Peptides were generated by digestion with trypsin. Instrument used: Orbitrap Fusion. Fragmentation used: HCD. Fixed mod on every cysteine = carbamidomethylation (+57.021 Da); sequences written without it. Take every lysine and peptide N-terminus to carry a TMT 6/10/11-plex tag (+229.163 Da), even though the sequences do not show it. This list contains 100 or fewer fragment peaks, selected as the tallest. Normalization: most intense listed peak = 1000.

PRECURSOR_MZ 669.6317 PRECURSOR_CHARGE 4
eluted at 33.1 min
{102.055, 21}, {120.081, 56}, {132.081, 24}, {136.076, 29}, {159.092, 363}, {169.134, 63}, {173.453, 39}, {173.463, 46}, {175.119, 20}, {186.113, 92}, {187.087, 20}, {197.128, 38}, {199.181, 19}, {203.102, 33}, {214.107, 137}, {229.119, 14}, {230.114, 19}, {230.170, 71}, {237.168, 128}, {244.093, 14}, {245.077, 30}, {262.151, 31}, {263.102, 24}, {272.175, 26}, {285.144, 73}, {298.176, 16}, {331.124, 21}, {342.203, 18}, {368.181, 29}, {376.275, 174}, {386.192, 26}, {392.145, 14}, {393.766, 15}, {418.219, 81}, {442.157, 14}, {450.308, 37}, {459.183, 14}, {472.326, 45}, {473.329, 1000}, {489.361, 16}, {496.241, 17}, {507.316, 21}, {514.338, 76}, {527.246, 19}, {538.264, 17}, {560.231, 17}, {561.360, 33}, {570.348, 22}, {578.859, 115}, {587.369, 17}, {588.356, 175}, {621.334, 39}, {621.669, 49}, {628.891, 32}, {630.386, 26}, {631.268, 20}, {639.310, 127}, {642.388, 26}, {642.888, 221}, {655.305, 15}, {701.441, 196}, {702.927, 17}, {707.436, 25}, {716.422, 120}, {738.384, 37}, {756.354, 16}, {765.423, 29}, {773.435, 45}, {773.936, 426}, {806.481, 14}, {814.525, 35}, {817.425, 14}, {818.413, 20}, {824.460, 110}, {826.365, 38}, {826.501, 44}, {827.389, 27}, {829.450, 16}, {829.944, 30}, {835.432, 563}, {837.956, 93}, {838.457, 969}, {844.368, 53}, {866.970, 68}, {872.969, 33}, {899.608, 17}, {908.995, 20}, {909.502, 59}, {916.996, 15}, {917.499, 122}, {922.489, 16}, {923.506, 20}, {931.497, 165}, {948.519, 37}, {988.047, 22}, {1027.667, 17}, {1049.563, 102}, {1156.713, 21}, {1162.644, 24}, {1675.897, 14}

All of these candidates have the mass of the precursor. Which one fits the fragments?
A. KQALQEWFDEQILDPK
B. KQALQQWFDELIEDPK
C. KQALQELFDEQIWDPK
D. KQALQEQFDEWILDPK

It's D: KQALQEQFDEWILDPK. Count the b and y ions that match: 15 for A, 11 for B, 11 for C and 20 for D.

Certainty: 0.99
Fragment matches: y1 = 376.275; y2 = 473.329; y2^2 = 237.168; y3 = 588.356; y4 = 701.441; y5 = 814.525; b3^2 = 393.766; b4 = 899.608; b4^2 = 450.308; b5 = 1027.667; b5^2 = 514.338; b6 = 1156.713; b6^2 = 578.859; b7^2 = 642.888; b8^2 = 716.422; b9^2 = 773.936; b10 = 1675.897; b10^2 = 838.457; b11^2 = 931.497; b12^2 = 988.047; y3-H2O = 570.348; b9-NH3^2 = 765.423; b10-H2O^2 = 829.450; b10-NH3^2 = 829.944; b11-H2O^2 = 922.489; int(LD) = 229.119; int(DE) = 245.077; int(FD) = 263.102; int(ILD) = 342.203; int(FDE) = 392.145; immonium E = 102.055; immonium F = 120.081; immonium W = 159.092; cleaved tag = 230.170